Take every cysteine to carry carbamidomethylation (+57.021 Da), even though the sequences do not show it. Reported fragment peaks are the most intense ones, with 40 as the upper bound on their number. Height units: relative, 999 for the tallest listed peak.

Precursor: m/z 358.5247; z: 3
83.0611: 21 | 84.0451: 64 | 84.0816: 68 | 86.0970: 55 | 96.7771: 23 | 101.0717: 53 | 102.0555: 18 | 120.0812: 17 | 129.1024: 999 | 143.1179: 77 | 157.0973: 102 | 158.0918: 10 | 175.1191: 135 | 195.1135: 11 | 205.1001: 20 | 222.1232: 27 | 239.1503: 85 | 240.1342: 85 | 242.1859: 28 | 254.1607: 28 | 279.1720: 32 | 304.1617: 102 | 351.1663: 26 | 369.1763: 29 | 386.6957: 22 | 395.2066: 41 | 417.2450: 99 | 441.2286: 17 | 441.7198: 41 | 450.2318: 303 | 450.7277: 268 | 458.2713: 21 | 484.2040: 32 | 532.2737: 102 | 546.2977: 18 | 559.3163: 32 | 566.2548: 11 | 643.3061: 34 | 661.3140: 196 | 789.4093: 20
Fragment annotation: E-H2O immonium (84.05) | K-NH3 immonium (84.08) | L/I immonium (86.10) | Q immonium (101.07) | E immonium (102.06) | a_2 (129.10) | b_2 (157.10) | y_1-NH3 (158.09) | y_1 (175.12) | y_2 (304.16) | y_6-NH3++ (386.70) | y_6++ (395.21) | y_3 (417.25) | b_8-NH3++ (441.72) | b_8++ (450.23) | y_7-NH3++ (450.73) | y_4 (532.27) | y_5-H2O (643.31) | y_5 (661.31) | y_6 (789.41)
Top candidate: GVQKEDIER, 99%
Molecular formula: C44H76N14O17; Calculated mass: 1072.5513 Da; Precursor error: +0.9 ppm; Backbone bonds with an ion: 7 of 8; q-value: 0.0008; Stretches of unproven order: G1-V2

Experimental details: The digesting enzyme was trypsin. Instrument and fragmentation method: Q Exactive, HCD.